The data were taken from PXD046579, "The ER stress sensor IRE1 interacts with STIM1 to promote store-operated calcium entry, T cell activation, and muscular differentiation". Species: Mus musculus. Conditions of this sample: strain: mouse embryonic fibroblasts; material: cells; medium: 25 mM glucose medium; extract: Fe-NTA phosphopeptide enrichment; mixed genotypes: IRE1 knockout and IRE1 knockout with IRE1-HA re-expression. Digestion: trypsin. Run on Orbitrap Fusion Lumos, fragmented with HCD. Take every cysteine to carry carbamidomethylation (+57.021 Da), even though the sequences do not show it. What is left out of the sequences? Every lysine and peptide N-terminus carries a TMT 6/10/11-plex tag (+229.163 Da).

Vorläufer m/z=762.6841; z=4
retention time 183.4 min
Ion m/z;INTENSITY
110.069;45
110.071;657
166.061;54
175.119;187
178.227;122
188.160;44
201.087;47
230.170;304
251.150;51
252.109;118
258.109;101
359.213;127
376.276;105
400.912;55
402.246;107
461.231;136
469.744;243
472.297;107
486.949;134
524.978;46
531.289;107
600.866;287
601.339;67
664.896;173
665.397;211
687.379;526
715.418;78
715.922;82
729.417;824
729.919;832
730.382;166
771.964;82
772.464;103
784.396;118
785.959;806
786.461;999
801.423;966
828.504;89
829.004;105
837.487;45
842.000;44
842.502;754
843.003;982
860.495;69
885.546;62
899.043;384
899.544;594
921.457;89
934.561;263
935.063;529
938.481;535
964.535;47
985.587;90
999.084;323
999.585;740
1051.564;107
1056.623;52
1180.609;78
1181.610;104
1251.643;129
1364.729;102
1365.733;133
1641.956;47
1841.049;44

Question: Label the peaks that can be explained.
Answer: immonium H 110.07 | y1 175.12 | AE internal 201.09 | cleaved tag 230.17 | IH internal 251.15 | HN internal 252.11 | QE internal 258.11 | b1 359.21 | y3 402.25 | y8-NH3^2+ 461.23 | y8^2+ 469.74 | b2 472.30 | y4 531.29 | b6^2+ 600.87 | b3 601.34 | b7^2+ 664.90 | b7^2+ M+1 665.40 | y6 687.38 | b8^2+ 729.42 | b8^2+ M+1 729.92 | b4 730.38 | y7-NH3 784.40 | b9^2+ 785.96 | b9^2+ M+1 786.46 | y7 801.42 | b10^2+ 842.50 | b10^2+ M+1 843.00 | b11^2+ 899.04 | b11^2+ M+1 899.54 | y8-NH3 921.46 | b12^2+ 934.56 | b12^2+ M+1 935.06 | y8 938.48 | b13^2+ 999.08 | b13^2+ M+1 999.59 | y9 1051.56 | y10 1180.61 | y10 M+1 1181.61 | y11 1251.64 | y12 1364.73 | y12 M+1 1365.73

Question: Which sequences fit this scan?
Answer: EIEELKQELILAEIHNGVEQVR
Confidence: high, 99%

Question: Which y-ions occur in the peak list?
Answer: y1, y3, y4, y6, y7, y8, y9, y10, y11 and y12.